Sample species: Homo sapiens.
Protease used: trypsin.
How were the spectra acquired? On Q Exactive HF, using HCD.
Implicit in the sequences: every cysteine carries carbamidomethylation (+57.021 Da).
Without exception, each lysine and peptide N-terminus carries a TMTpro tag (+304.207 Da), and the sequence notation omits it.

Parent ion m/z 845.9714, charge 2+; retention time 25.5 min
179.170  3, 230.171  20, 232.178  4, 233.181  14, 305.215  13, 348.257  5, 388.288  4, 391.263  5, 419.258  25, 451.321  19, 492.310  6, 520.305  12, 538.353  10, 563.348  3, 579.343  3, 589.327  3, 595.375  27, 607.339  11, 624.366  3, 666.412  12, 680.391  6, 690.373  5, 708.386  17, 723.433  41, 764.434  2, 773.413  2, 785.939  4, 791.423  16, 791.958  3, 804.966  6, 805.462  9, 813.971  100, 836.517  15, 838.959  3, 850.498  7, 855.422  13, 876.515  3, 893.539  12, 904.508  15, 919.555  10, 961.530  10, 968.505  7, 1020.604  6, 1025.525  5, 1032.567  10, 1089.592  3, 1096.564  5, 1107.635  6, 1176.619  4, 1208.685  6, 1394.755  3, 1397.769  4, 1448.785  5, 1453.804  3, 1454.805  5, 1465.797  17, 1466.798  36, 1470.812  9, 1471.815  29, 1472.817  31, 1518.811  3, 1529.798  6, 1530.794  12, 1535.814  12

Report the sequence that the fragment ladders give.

The precursor m/z of 845.9714 at charge 2+ translates to a neutral mass of 1689.928 Da.

y series, C-terminal residue first, counted from water plus a proton (19.018):
y1 451.321: +432.303 = K(+304.21)
y2 538.353: +87.032 = S
y3 595.375: +57.022 = G
y4 666.412: +71.037 = A
y5 723.433: +57.021 = G
y6 836.517: +113.084 = L/I
The gap from the last y ion to the whole peptide (MH+) is 854.42, which corresponds to a stretch that the mass alone does not identify

b series, read from the N-terminus, starting from a proton (1.007):
b1 419.258: +418.251 = N with the terminal +304.21
b2 520.305: +101.047 = T
b3 607.339: +87.034 = S
b4 708.386: +101.047 = T
b5 855.422: +147.036 = M(+15.99)
b6 968.505: +113.083 = L/I
b7 1025.525: +57.020 = G
b8 1096.564: +71.039 = A
The whole peptide (MH+ - H2O) lies 576.36 above the last b ion, matching a stretch that the mass alone does not identify

The peptide matched here is NTSTM[+15.9949]IGAGSK; its mass is calculated as 1689.922 Da. The ladders do not distinguish L from I.

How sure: confident
Explained peaks: whole tag at 305.215, a1 at 391.263, b1 at 419.258, y1 at 451.321, a2 at 492.310, b2 at 520.305, y2 at 538.353, a3 at 579.343, b3-H2O at 589.327, y3 at 595.375, b3 at 607.339, y4 at 666.412, a4 at 680.391, b4-H2O at 690.373, b4 at 708.386, y5 at 723.433, b5-CH4SO at 791.423, parent-CH4SO++ at 813.971, y6 at 836.517, b5 at 855.422, b6-CH4SO at 904.508, y7-CH4SO at 919.555, b7-CH4SO at 961.530, b6 at 968.505, y8-CH4SO at 1020.604, b7 at 1025.525, b8-CH4SO at 1032.567, b9-CH4SO at 1089.592, b8 at 1096.564, y9-CH4SO at 1107.635, b10-CH4SO at 1176.619, y10-CH4SO at 1208.685